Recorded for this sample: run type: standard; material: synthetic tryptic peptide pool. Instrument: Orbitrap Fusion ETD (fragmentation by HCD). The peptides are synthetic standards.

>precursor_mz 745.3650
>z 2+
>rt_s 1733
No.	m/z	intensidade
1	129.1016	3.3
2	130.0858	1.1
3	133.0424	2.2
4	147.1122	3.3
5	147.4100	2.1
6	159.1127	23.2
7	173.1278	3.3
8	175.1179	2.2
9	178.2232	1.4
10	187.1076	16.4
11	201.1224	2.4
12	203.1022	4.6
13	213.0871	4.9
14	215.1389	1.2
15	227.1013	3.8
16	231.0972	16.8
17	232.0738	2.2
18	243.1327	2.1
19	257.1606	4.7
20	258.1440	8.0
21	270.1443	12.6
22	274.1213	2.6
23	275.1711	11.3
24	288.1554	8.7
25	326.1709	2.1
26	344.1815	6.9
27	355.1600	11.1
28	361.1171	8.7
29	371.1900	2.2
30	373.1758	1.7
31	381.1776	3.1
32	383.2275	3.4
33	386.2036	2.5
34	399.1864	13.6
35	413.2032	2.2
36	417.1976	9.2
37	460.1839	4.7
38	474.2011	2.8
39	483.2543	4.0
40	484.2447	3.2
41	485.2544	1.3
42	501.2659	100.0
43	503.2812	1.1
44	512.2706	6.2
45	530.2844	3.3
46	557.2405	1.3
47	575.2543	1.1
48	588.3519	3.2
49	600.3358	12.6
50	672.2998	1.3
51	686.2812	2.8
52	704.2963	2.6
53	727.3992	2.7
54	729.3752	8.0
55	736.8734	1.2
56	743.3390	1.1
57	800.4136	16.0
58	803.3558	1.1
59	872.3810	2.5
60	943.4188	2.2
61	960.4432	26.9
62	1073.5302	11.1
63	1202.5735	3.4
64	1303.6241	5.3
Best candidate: SVTELC[Carbamidomethyl]AEVPEQK
Certainty: very high
Modified residues: carbamidomethylation on C6 | Formula: C62H104N16O24S | Bonds covered: 10 of 12 | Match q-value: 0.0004 | Neutral mass: 1488.715 Da | Order not fixed by the main ion series: S1-V2, P10-E11
Assignments:
501.2659	y_4
960.4432	y_8
159.1127	a_2
231.0972	internal TE
187.1076	b_2
800.4136	y_7
399.1864	b_4-H2O
270.1443	b_3-H2O
600.3358	y_5
275.1711	y_2
355.1600	internal PEQ
1073.5302	y_9
417.1976	b_4
288.1554	b_3
361.1171	internal C[Carbamidomethyl]AE
258.1440	y_2-NH3
729.3752	y_6
344.1815	internal TEL
512.2706	b_5-H2O
1303.6241	y_11
213.0871	internal TE-H2O
460.1839	internal C[Carbamidomethyl]AEV
257.1606	y_2-H2O
203.1022	internal TE-CO
483.2543	y_4-H2O
227.1013	internal PE
1202.5735	y_10
147.1122	y_1
173.1278	internal VT-CO
530.2844	b_5
129.1016	y_1-H2O
484.2447	y_4-NH3
474.2011	internal ELC[Carbamidomethyl]A
274.1213	internal LC[Carbamidomethyl]
872.3810	b_8-H2O
386.2036	y_3-H2O
201.1224	internal VT
133.0424	immonium C(cam)
943.4188	y_8-NH3
232.0738	internal C[Carbamidomethyl]A
243.1327	internal EL
326.1709	internal EVP
672.2998	b_6-H2O
485.2544	y_4-NH3 13C
215.1389	internal EL-CO
743.3390	b_7-H2O
130.0858	y_1-NH3